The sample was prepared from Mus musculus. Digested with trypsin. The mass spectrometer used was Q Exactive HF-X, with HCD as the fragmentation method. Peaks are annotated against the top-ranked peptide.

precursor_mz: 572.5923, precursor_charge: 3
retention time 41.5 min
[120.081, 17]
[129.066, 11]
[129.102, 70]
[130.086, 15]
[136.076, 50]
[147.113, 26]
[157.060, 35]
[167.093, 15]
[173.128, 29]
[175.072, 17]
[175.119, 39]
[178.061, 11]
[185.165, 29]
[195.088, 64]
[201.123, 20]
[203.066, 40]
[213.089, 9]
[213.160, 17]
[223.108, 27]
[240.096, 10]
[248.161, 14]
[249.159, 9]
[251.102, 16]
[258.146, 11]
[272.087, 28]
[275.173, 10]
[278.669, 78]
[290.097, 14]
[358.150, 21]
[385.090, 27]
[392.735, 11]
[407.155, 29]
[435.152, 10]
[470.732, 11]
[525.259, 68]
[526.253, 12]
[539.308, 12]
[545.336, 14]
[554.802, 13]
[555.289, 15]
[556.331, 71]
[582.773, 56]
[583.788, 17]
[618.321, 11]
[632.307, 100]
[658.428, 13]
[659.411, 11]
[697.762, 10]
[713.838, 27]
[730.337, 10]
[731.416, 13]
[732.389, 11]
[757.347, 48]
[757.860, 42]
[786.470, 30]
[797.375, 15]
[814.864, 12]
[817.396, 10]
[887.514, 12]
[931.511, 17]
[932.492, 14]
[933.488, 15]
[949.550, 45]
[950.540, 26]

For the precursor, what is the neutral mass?
Multiplying (m/z − 1.00728) by 3 gives a neutral mass of 1714.755 Da.

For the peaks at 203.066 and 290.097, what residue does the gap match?
The spacing comes out at 87.031. That corresponds to serine (S), residue mass 87.032.

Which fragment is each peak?
120.081 → imm(F)
136.076 → imm(Y)
175.072 → a2
175.119 → y1
203.066 → b2
223.108 → internal SY-CO
251.102 → internal SY
272.087 → b3-H2O
278.669 → y4²⁺
290.097 → b3
435.152 → b4-H2O
525.259 → y9²⁺
539.308 → y4-NH3
556.331 → y4
582.773 → y10²⁺
632.307 → y11²⁺
713.838 → y12²⁺
757.347 → y13²⁺
814.864 → y14²⁺

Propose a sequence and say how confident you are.
SDSYVDGSSFDPQRR [almost certain, 99%]